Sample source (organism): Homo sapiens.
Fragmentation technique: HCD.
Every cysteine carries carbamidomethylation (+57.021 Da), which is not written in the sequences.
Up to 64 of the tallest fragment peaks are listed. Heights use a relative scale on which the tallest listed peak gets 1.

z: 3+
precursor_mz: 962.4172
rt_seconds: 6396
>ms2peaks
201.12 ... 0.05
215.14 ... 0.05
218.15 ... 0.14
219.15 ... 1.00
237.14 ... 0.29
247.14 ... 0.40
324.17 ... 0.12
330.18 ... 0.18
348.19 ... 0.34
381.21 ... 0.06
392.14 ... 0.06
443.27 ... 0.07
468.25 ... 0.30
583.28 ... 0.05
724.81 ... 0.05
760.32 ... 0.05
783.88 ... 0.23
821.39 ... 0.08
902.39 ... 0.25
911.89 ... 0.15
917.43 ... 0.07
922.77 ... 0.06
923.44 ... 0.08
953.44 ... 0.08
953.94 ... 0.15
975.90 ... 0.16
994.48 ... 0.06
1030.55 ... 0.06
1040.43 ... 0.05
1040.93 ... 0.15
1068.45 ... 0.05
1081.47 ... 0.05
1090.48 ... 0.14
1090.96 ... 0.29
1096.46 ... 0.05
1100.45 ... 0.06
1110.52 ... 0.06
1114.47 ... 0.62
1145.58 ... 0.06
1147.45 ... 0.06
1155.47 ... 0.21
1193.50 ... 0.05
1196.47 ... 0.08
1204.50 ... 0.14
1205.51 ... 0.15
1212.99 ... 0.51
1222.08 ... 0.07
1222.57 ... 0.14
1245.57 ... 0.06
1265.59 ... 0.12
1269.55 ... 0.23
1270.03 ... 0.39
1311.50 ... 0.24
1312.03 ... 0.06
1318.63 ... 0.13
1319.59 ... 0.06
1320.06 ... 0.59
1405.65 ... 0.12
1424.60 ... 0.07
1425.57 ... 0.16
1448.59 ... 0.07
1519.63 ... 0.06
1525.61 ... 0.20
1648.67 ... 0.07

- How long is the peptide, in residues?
  A total of 25 residues.

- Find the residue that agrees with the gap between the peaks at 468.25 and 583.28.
  Gap 115.03: aspartate (D), residue mass 115.03.

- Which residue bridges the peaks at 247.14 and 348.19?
  Peak-to-peak difference 101.05; matches threonine (T), residue mass 101.05.

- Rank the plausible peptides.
  FVTLDETEEGYRSEDPDTSMDSYAK
Match confidence: 0.99
Runners-up: none

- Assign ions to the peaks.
  - 201.12: y2-NH3
- 215.14: int(TL)
- 218.15: y2
- 219.15: a2
- 247.14: b2
- 330.18: b3-H2O
- 348.19: b3
- 381.21: y3
- 443.27: b4-H2O
- 468.25: y4
- 583.28: y5
- 902.39: y8
- 917.43: b8-H2O
- 975.90: y17++
- 1040.43: y18++
- 1090.96: y19++
- 1096.46: y10-H2O
- 1114.47: y10
- 1155.47: y20++
- 1204.50: y21-NH3++
- 1212.99: y21++
- 1269.55: y22++
- 1320.06: y23++

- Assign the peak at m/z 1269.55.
  The peak at m/z 1269.55 is assigned to y22++, which represents the last 22 residues (LDETEEGYRSEDPDTSMDSYAK), charge 2+.

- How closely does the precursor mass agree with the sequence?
  A theoretical m/z of 962.4150 puts the error at +2.2 ppm.

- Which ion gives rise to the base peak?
  The ion observed at m/z 219.15 is a2. It represents the first 2 residues (FV), charge 1+, minus CO.

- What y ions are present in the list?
  y2, y3, y4, y5, y8, y10, y17, y18, y19, y20, y21, y22 and y23.